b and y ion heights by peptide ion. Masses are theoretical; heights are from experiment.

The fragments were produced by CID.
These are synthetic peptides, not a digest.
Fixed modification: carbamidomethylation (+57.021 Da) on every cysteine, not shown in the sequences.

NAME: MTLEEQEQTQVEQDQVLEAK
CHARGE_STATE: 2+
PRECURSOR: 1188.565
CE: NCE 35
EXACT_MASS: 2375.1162
     Peak m/z abundance (%)         label
-----------------------------------------
      347.193             2           y3+
      460.277            19           y4+
      475.222             2           b4+
      559.345             8           y5+
      604.265             3           b5+
      687.404            12           y6+
      732.323             8           b6+
      758.386             1         y13++
      802.430            21           y7+
      822.907             1         y14++
      861.366            13           b7+
      886.937             2         y15++
      930.489            24           y8+
      951.458             7         y16++
      989.424            15           b8+
     1015.979             2         y17++
     1059.532           100           y9+
     1072.521            18         y18++
     1090.472            17           b9+
     1123.045             2         y19++
     1158.600            63          y10+
     1218.531            14          b10+
     1286.659            31          y11+
     1317.599            39          b11+
     1387.706            41          y12+
     1446.642            14          b12+
     1515.765            21          y13+
     1574.700             6          b13+
     1644.807            19          y14+
     1689.727             9          b14+
     1772.866             9          y15+
     1817.786             8          b15+
     1901.909             6          y16+
     1916.854            16          b16+
$$$$

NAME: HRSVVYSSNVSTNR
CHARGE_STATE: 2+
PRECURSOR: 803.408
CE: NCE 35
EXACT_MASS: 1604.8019
     Peak m/z abundance (%)         label
-----------------------------------------
      289.162             3           y2+
      294.167            28           b2+
      381.199             6           b3+
      477.242            11           y4+
      480.268             8           b4+
      515.757             3          b9++
      565.291            11         b10++
      576.310             8           y5+
      579.336            19           b5+
      608.807             6         b11++
      656.828             3         y12++
      659.331             6         b12++
      690.353            11           y6+
      716.352            11         b13++
      734.879            28         y13++
      742.399            19           b6+
      777.385            39           y7+
      829.432             3           b7+
      864.417            22           y8+
      916.464             3           b8+
     1027.480            36           y9+
     1030.506            14           b9+
     1126.549            36          y10+
     1129.575            19          b10+
     1216.607             3          b11+
     1225.617            22          y11+
     1312.649           100          y12+
     1317.655             6          b12+
     1431.698            28          b13+
$$$$

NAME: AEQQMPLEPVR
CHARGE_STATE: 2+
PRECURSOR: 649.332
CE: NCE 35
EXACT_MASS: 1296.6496
     Peak m/z abundance (%)         label
-----------------------------------------
      329.146             4           b3+
      371.240            34           y3+
      457.204             7           b4+
      500.283             8           y4+
      549.292            18          y9++
      588.245            55           b5+
      613.367             3           y5+
      685.297             1           b6+
      710.420           100           y6+
      798.381             5           b7+
      841.460            20           y7+
      927.424            28           b8+
      969.519            11           y8+
     1097.577             2           y9+
     1123.545             4          b10+
$$$$

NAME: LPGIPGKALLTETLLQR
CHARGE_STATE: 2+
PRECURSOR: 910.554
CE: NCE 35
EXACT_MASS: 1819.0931
     Peak m/z abundance (%)         label
-----------------------------------------
      268.166             4           b3+
      303.178             3           y2+
      381.250            13           b4+
      416.262             4           y3+
      529.346             3           y4+
      535.324             2           b6+
      630.393            10           y5+
      643.396             3         y11++
      646.385             2         b13++
      663.419             5           b7+
      671.906             2         y12++
      702.927             1         b14++
      720.433            52         y13++
      734.456             4           b8+
      759.436             8           y6+
      776.975            15         y14++
      805.485            28         y15++
      823.498             3         b16++
      847.540            11           b9+
      854.012            25         y16++
      860.484            23           y7+
      960.624             6          b10+
      973.568            18           y8+
     1061.672             3          b11+
     1086.652            15           y9+
     1157.689            25          y10+
     1190.714             4          b12+
     1285.784             3          y11+
     1291.762             2          b13+
     1342.805             5          y12+
     1404.846             1          b14+
     1439.858           100          y13+
     1609.964             4          y15+
     1645.989             3          b16+
$$$$

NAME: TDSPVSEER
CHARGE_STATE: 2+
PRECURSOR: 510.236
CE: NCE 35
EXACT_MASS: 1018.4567
     Peak m/z abundance (%)         label
-----------------------------------------
      175.119            18           y1+
      217.082            36           b2+
      304.162            36           y2+
      402.198           100          y7++
      433.204            41           y3+
      459.712            14          y8++
      520.236            41           y4+
      587.267             9           b6+
      619.305            14           y5+
      716.357            82           y6+
      803.389            64           y7+
      845.352             9           b8+
$$$$

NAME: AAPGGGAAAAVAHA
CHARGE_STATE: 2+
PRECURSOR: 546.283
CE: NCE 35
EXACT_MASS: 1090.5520
     Peak m/z abundance (%)         label
-----------------------------------------
      397.219             1           y4+
      411.199             1           b6+
      468.257             3           y5+
      475.246           100         y12++
      482.236             2           b7+
      501.759             2         b13++
      510.765             2         y13++
      539.294             1           y6+
      610.331             1           y7+
      624.310             2           b9+
      695.347             1          b10+
      795.411             1          y10+
      949.485             1          y12+
$$$$

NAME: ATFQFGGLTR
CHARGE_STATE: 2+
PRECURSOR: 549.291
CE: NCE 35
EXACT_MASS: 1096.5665
     Peak m/z abundance (%)         label
-----------------------------------------
      173.092             3           b2+
      175.119             4           y1+
      276.167            35           y2+
      320.160             2           b3+
      389.251             8           y3+
      446.272            19           y4+
      448.219            16           b4+
      463.248           100          y8++
      503.294            78           y5+
      513.772            12          y9++
      595.287            23           b5+
      650.362            90           y6+
      652.309             7           b6+
      709.330             2           b7+
      778.421            37           y7+
      822.414             7           b8+
      923.462             6           b9+
      925.489            19           y8+
$$$$

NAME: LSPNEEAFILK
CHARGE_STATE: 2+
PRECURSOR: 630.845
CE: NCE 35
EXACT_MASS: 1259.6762
     Peak m/z abundance (%)         label
-----------------------------------------
      201.123             1           b2+
      260.197             2           y2+
      373.281             2           y3+
      412.219             1           b4+
      520.349             2           y4+
      530.787           100          y9++
      541.262             3           b5+
      574.303            10         y10++
      591.386             2           y5+
      720.429             2           y6+
      741.341             2           b7+
      849.472             2           y7+
     1001.494             1           b9+
     1060.567             8           y9+
     1114.578             2          b10+
$$$$

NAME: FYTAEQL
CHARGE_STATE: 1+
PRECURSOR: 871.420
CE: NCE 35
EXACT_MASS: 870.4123
     Peak m/z abundance (%)         label
-----------------------------------------
      260.160             3           y2+
      311.139             2           b2+
      389.203             7           y3+
      412.187             7           b3+
      460.240             5           y4+
      483.224             5           b4+
      561.288            26           y5+
      612.266            49           b5+
      724.351             2           y6+
      740.325           100           b6+
$$$$

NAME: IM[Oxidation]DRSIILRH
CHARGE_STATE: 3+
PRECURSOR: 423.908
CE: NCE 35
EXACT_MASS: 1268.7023
     Peak m/z abundance (%)         label
-----------------------------------------
      156.077            17           y1+
      156.593             2          y2++
      213.135             4          y3++
      261.127             6           b2+
      266.631             2          b4++
      269.677            41          y4++
      310.147             7          b5++
      312.178            15           y2+
      326.219             3          y5++
      366.689            30          b6++
      369.735             2          y6++
      376.154             3           b3+
      447.785            11          y7++
      479.773             2          b8++
      505.299            72          y8++
      532.255             2           b4+
      538.346            71           y4+
      557.824            44          b9++
      578.816           100          y9++
      619.287            14           b5+
      651.430             2           y5+
      732.371            38           b6+
      845.455             4           b7+
$$$$

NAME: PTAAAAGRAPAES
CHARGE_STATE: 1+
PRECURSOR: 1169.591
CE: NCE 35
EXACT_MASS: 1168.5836
     Peak m/z abundance (%)         label
-----------------------------------------
      403.182             2           y4+
      412.219             2           b5+
      474.219             1           y5+
      483.256             3           b6+
      540.278             1           b7+
      630.321             1           y6+
      687.342             3           y7+
      696.379            29           b8+
      758.379             3           y8+
      767.416            14           b9+
      829.416             4           y9+
      900.453             4          y10+
      935.506             8          b11+
      971.490             4          y11+
     1064.548           100          b12+
     1072.538             2          y12+
$$$$

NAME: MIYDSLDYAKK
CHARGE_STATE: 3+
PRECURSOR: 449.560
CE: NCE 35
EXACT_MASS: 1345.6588
     Peak m/z abundance (%)         label
-----------------------------------------
      245.132             7           b2+
      412.729             4          y7++
      470.243             2          y8++
      509.308             1           y4+
      551.774           100          y9++
      608.316            23         y10++
      610.254             1           b5+
      624.335             2           y5+
$$$$

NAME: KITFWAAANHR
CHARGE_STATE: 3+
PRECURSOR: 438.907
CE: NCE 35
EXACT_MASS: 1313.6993
     Peak m/z abundance (%)         label
-----------------------------------------
      175.119             5           y1+
      213.614             3          y3++
      242.186             2           b2+
      249.133            14          y4++
      284.651            32          y5++
      312.178             7           y2+
      320.170            17          y6++
      338.694             8          b5++
      343.234             6           b3+
      374.213             5          b6++
      409.732             4          b7++
      413.209            11          y7++
      426.221            35           y3+
      445.250             2          b8++
      486.744            11          y8++
      490.302             8           b4+
      497.258            49           y4+
      537.267            57          y9++
      568.295            54           y5+
      570.801             4         b10++
      593.809           100         y10++
      639.332            19           y6+
      676.382            12           b5+
      747.419            19           b6+
      818.456             7           b7+
      825.411             4           y7+
$$$$